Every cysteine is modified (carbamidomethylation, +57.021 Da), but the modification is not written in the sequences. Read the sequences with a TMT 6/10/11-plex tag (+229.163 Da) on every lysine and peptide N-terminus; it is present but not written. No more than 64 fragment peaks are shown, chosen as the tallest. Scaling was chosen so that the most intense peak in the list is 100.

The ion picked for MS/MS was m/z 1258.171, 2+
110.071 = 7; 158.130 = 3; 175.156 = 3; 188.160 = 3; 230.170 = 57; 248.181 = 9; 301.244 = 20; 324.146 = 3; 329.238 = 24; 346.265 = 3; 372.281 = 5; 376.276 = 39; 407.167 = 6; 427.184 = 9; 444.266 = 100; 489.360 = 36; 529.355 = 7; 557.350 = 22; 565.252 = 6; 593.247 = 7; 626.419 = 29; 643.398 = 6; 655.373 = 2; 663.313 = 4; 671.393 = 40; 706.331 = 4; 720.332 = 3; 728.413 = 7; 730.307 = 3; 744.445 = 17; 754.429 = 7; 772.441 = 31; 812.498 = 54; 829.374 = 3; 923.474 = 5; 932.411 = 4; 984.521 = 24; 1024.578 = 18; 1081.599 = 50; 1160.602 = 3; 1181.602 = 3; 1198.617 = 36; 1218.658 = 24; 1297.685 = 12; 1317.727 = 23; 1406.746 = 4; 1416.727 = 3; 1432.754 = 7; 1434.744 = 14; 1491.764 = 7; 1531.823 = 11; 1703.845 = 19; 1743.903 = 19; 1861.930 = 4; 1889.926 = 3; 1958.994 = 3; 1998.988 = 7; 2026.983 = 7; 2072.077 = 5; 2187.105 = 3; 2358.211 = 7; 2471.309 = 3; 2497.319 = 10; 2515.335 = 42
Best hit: VDINTPDVDVHGPDWHLK
Match confidence: very high
PTMs: only the fixed ones
Calculated mass: 2514.3273 Da
Cleavages seen: 15 of 17
Source protein: Neuroblast differentiation-associated protein AHNAK (AHNAK, Q09666)
Organism: Homo sapiens
Order not fixed by the main ion series: P6-D7, P13-D14
Annotated peaks: immonium H (110.07), intact tag (230.17), a1 (301.24), internal WH (324.15), b1 (329.24), y1 (376.28), internal HGPD (407.17), internal PDVD (427.18), b2 (444.27), y2 (489.36), a3 (529.36), b3 (557.35), y3 (626.42), a4 (643.40), internal PDVDVH (663.31), b4 (671.39), a5 (744.45), b5-H2O (754.43), b5 (772.44), y4 (812.50), b7 (984.52), y6 (1024.58), y7 (1081.60), b9 (1198.62), y8 (1218.66), b10 (1297.69), y9 (1317.73), a11 (1406.75), b11-H2O (1416.73), y10 (1432.75), b11 (1434.74), b12 (1491.76), y11 (1531.82), b14 (1703.85), y13 (1743.90), a15 (1861.93), b15 (1889.93), y15 (1958.99), a16 (1998.99), b16 (2026.98), y16 (2072.08), y17 (2187.11), parent (2515.34)

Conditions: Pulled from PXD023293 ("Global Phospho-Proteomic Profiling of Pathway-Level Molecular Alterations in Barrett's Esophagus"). The sample under study is from Homo sapiens. Experimental condition: material: esophageal biopsy; multiplexed: Barrett's esophagus, paired adjacent normal and non-Barrett's control biopsies. Proteolysis: trypsin. Tandem mass spectra were obtained on Q Exactive HF-X. Fragments with a clear isotope pattern were recalculated as singly charged ions.